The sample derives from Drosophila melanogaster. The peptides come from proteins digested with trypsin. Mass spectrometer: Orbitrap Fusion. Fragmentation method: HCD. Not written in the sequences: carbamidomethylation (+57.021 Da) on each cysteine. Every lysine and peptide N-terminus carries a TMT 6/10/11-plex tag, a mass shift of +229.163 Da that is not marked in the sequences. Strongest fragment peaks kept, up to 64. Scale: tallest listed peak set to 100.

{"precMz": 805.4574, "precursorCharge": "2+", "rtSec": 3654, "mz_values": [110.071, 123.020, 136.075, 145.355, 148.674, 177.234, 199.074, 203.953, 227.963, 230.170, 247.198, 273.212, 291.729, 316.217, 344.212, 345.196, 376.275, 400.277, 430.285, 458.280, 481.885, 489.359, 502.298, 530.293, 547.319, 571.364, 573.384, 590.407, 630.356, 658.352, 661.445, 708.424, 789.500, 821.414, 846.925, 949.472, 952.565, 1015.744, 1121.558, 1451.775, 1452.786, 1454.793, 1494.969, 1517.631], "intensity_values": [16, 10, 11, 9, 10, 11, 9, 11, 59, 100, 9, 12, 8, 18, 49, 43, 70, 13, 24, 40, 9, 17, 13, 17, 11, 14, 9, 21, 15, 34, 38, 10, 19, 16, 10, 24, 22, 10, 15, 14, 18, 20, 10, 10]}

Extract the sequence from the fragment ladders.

A neutral mass of 1608.900 Da follows from the precursor at m/z 805.4574 with charge 2+.

y ladder, starting at 19.018 for water plus a proton, read from the C-terminus:
y1 376.275: +357.257 = K(+229.16)
y2 489.359: +113.084 = L/I
y3 590.407: +101.048 = T
y4 661.445: +71.038 = A
y5 789.500: +128.055 = Q
y6 952.565: +163.065 = Y
MH+ - last y ion: 657.34 = unidentified residues

Series: b; read from: N-terminus; start: a proton (1.007):
b1 344.212: +343.205 = N with the terminal +229.16
b2 530.293: +186.081 = W
b3 658.352: +128.059 = Q
b4 821.414: +163.062 = Y
b5 949.472: +128.058 = Q
b7 1121.558: +172.086 = possibly A + T (order not shown)
Step from the last b ion to MH+ less water: 470.34 = possibly K(+229.16) + L/I (order not shown)

The sequence assigned to this spectrum is NWQYQATIK, and its computed mass is 1608.903 Da. Caveat: nothing in these steps tells L from I.

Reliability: 99%
Ion assignments: imm. Y at 136.08 | cleaved tag at 230.17 | a1 at 316.22 | b1 at 344.21 | y1 at 376.28 | y2 at 489.36 | a2 at 502.30 | b2 at 530.29 | y3-NH3 at 573.38 | y3 at 590.41 | a3 at 630.36 | b3 at 658.35 | y4 at 661.45 | y5 at 789.50 | b4 at 821.41 | b5 at 949.47 | y6 at 952.57 | b7 at 1121.56